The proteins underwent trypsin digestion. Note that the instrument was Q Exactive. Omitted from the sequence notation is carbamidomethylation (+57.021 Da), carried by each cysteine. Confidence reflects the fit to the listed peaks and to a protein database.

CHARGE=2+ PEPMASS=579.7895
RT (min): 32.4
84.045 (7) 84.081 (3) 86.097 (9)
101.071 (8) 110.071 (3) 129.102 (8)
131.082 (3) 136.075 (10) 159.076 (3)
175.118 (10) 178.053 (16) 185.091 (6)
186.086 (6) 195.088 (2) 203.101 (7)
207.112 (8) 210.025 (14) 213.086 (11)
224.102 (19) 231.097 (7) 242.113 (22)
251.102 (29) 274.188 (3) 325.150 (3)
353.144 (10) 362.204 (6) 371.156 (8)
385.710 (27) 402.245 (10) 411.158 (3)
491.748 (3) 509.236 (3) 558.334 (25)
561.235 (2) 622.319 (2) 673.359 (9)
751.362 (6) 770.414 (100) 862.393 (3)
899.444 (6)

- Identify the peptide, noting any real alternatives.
  GTTEPDGVGAVR [almost certain]

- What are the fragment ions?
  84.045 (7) [immonium E-H2O] 84.081 (3) [?] 86.097 (9) [?]
101.071 (8) [?] 110.071 (3) [?] 129.102 (8) [?]
131.082 (3) [a2] 136.075 (10) [?] 159.076 (3) [b2]
175.118 (10) [y1] 178.053 (16) [?] 185.091 (6) [internal-PD-CO]
186.086 (6) [?] 195.088 (2) [?] 203.101 (7) [internal-TT]
207.112 (8) [?] 210.025 (14) [?] 213.086 (11) [internal-PD]
224.102 (19) [?] 231.097 (7) [internal-TE] 242.113 (22) [b3-H2O]
251.102 (29) [?] 274.188 (3) [y2] 325.150 (3) [?]
353.144 (10) [?] 362.204 (6) [?] 371.156 (8) [b4-H2O]
385.710 (27) [y8 2+] 402.245 (10) [y4] 411.158 (3) [?]
491.748 (3) [y10-H2O 2+] 509.236 (3) [?] 558.334 (25) [y6]
561.235 (2) [?] 622.319 (2) [?] 673.359 (9) [y7]
751.362 (6) [?] 770.414 (100) [y8] 862.393 (3) [?]
899.444 (6) [?]
Looks chimeric with: DYQELM(ox)NTK (2+), giving y3 362.204, y4 509.236, y5 622.319, y6 751.362